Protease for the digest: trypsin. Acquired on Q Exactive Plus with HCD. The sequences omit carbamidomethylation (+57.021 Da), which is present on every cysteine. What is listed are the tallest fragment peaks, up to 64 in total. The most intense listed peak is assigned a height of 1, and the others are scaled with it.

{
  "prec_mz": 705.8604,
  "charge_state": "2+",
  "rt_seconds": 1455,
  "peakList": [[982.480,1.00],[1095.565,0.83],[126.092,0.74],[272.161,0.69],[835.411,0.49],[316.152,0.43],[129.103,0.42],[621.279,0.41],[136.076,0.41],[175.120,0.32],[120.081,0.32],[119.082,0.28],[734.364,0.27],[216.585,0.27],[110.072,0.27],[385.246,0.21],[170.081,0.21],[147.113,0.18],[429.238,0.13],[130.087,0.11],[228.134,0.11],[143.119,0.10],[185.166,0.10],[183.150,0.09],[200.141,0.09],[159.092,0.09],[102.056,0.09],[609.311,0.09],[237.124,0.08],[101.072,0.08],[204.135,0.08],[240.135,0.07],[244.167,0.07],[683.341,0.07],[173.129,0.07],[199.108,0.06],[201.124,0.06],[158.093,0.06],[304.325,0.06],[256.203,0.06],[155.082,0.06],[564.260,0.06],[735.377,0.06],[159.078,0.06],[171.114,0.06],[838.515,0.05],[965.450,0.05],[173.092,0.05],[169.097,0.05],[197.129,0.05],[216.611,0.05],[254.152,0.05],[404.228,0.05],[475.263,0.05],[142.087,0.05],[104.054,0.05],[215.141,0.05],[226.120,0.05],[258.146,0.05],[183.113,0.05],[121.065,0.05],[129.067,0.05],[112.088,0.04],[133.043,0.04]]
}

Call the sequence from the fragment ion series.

The precursor ion (m/z 705.8604, charge 2+) has a neutral mass of 1409.706 Da.

Reading the y ions from the C-terminus, with water plus a proton (19.018) as the start:
y1 175.120: +156.102 = R
y3 404.228: +229.108 = a gap consistent with Q + T
y4 564.260: +160.032 = C(+57.02)
y5 621.279: +57.019 = G
y6 734.364: +113.085 = L/I
y7 835.411: +101.047 = T
y8 982.480: +147.069 = F
y9 1095.565: +113.085 = L/I
The whole peptide (MH+) lies 315.15 above the last y ion, matching a stretch of undetermined residues

Stepping through the b ions from the N-terminus, beginning from a proton (1.007):
b? 316.152: +315.145 = a stretch of undetermined residues
b? 429.238: +113.086 = L/I

The steps fix <gap 315.145>LFTLGC<gap 229.108>R, where a mass stands for residues that they leave open. L stands for leucine or isoleucine, which have the same mass.

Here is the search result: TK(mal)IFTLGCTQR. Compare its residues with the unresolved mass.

TK(mal) weighs 315.143, for the gap of 315.145.
TQ weighs 229.106, for the gap of 229.108.
Calculated mass 1409.697 Da; observed 1409.706 Da.

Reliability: 99%
Assignments: 175.120 (y1); 404.228 (y3); 564.260 (y4); 621.279 (y5); 734.364 (y6); 835.411 (y7); 982.480 (y8); 1095.565 (y9); 316.152 (b2); 429.238 (b3); 158.093 (y1-17); 965.450 (y8-17); 143.119 (int. LG-28); 171.114 (int. LG); 197.129 (int. TL-18); 215.141 (int. TL); 254.152 (int. TLG-18); 272.161 (int. TLG); 475.263 (int. K(mal)IF); 101.072 (immonium Q); 112.088 (immonium R-17); 120.081 (immonium F); 133.043 (immonium C(cam)); 735.377 (y6 13C)